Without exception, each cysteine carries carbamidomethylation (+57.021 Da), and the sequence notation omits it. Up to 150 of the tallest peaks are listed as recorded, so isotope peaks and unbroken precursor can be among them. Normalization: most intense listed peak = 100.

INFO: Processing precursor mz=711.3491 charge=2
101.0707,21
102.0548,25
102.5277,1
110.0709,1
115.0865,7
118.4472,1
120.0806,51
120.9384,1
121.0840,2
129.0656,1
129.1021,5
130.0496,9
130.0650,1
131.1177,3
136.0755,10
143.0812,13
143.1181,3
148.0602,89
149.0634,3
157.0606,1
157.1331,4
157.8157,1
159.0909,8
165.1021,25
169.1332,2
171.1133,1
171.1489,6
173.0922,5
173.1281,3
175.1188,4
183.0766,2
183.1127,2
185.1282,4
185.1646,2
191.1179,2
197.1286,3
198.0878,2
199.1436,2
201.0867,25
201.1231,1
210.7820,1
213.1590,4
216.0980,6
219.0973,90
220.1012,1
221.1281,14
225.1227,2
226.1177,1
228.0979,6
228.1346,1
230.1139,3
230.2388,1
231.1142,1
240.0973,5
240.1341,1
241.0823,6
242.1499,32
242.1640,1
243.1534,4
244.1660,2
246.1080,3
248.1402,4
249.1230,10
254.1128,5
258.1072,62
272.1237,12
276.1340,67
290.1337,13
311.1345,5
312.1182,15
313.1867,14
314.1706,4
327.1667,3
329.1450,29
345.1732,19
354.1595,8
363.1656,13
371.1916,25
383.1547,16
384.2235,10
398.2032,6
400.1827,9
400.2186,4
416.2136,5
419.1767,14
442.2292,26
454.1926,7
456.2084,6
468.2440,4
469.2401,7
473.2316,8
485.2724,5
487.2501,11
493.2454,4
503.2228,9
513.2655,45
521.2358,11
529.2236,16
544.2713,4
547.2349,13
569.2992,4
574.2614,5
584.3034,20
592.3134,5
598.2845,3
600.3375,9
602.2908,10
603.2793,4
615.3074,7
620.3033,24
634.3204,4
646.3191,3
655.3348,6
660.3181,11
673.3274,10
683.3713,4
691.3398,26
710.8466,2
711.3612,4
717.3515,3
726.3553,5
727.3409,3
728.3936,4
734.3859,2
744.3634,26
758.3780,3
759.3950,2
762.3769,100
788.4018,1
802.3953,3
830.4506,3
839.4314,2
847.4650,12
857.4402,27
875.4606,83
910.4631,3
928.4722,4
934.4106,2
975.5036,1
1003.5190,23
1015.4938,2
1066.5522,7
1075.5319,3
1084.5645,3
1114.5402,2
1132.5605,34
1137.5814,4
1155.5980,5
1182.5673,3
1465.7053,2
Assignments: y1 +E 148.0602, y2 +A 219.0973, y3 +A 290.1337, y4 +E 419.1767, y5 +Q 547.2349, y6 +L 660.3181, y8 +AA 802.3953, b2 +FQ 276.1340, b3 +S 363.1656, b5 +SA 521.2358, b6 +V 620.3033, b7 +A 691.3398, b8 +A 762.3769, b9 +L 875.4606, b10 +Q 1003.5190, b11 +E 1132.5605, y1-H2O 130.0496, y2-H2O 201.0867, y3-H2O 272.1237, y5-H2O 529.2236, b5-H2O 503.2228, b6-H2O 602.2908, b6-NH3 603.2793, b7-H2O 673.3274, b8-H2O 744.3634, a2 248.1402, a8 734.3859, a9 847.4650, internal AA-CO 115.0865, internal AA 143.0812, internal AV-CO 143.1181, internal AL-CO 157.1331, internal AV 171.1133, internal AL 185.1282, internal QS-H2O 198.0878, internal QS 216.0980, internal SSA-H2O 228.0979, internal QE-CO 230.1139, internal QE-H2O 240.0973, internal LQ 242.1499, internal SSA 246.1080, internal QE 258.1072, internal QEA-H2O 311.1345, internal ALQ 313.1867, internal QEA 329.1450, internal LQE 371.1916, internal AALQ 384.2235, internal QEAA 400.1827, internal ALQE 442.2292, Imm-Q 101.0707, Imm-E 102.0548, Imm-F 120.0806, Imm-F isotope 121.0840, y1 isotope 149.0634, y2 isotope 220.1012, internal LQ isotope 243.1534
Best hit: FQSSAVAALQEAAE
Posterior probability: 99%
Chemical formula: C61H96N16O23; Share of listed intensity explained: 69%; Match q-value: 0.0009; Observed mass: 1420.684 Da; Termini: one end was not made by the enzyme

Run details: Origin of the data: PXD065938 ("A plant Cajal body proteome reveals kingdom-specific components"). The sample was taken from Nicotiana benthamiana. Experimental condition: material: leaf nuclear fractions and isolated Cajal bodies; extract: fluorescence-activated sorted nuclei and particles, crosslink reversed; method: label-free, Orbitrap Exploris 480, top20 HCD; pooled peak list. enzyme=trypsin. Note that fragments of known charge are reported as if singly charged.